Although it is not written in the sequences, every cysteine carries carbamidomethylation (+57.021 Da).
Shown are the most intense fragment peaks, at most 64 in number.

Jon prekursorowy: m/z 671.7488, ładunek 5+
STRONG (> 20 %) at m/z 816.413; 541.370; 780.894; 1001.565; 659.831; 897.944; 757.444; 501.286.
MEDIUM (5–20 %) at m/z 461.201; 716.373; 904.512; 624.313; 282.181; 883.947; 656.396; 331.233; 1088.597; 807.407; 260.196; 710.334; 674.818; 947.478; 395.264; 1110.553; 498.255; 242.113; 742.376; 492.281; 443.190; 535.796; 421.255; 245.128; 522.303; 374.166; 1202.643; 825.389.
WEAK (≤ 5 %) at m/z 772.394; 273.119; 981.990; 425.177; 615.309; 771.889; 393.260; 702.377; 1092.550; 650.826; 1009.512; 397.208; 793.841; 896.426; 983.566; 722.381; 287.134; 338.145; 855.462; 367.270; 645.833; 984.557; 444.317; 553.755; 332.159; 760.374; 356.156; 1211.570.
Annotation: y(2) +IK 260.196, y(3) +A 331.233, y(4) +L 444.317, y(5) +P 541.370, y(6) +D 656.396, y(7) +T 757.444, y(8) +F 904.512, y(9) +P 1001.565, y(9)^2 501.286, y(10) +S 1088.597, y(11) +N 1202.643, b(4) 421.255, b(5) +T 522.303, b(8) +GMD 825.389, b(9) +A 896.426, b(10) +L 1009.512, b(11) +T 1110.553, b(12)^2 +H 624.313, b(13)^2 +A 659.831, b(14)^2 +I 716.373, b(15)^2 +E 780.894, b(16)^2 +A 816.413, b(17)^2 +Y 897.944, b(18)^2 +V 947.478, y(9)-H2O^2 492.281, y(10)-H2O^2 535.796, y(14)-H2O^2 722.381, b(11)-H2O 1092.550, b(12)-H2O^2 615.309, b(13)-H2O^2 650.826, b(15)-H2O^2 771.889, b(16)-H2O^2 807.407, b(19)-H2O^2 981.990, a(4) 393.260, int PF 245.128, int ANS 273.119, int PLA 282.181, int TAN 287.134, int SPF 332.159, int STAN 374.166, int PLAI 395.264, int DPLA 397.208, int PFTD 461.201, b(15)-H2O^2 iso1 772.394
Proposed sequence: LVAHTGMDALTHAIEAYVSTANSPFTDPLAIK - very high
Modifications: none
Elemental formula: C150H236N38O47S
Monoisotopic mass: 3353.6966 Da
Precursor mass error: +3.3 ppm
Intensity explained: 87%
Backbone bonds with an ion: 23 of 31
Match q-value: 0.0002
Source protein: Alcohol dehydrogenase, class IV (SAMN05660923_02423, A0A1H3C944)
Protein positions: 184-215
Protein's organism: Tepidimicrobium xylanilyticum
Order not shown by the fragments: L1-H4, G6-D8, S19-A21, I31-K32

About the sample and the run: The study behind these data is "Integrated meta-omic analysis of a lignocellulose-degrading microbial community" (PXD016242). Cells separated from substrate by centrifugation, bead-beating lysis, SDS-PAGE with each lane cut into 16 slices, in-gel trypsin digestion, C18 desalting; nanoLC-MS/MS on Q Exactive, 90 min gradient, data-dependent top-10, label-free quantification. Experimental condition: organism: SEM1b microbial consortium (Ruminiclostridium thermocellum, Coprothermobacter proteolyticus, Methanothermobacter thermautotrophicus and others); material: cells from culture; medium: spruce cellulose medium; time: 18 h. Proteins were digested with trypsin. Acquired on Q Exactive with HCD.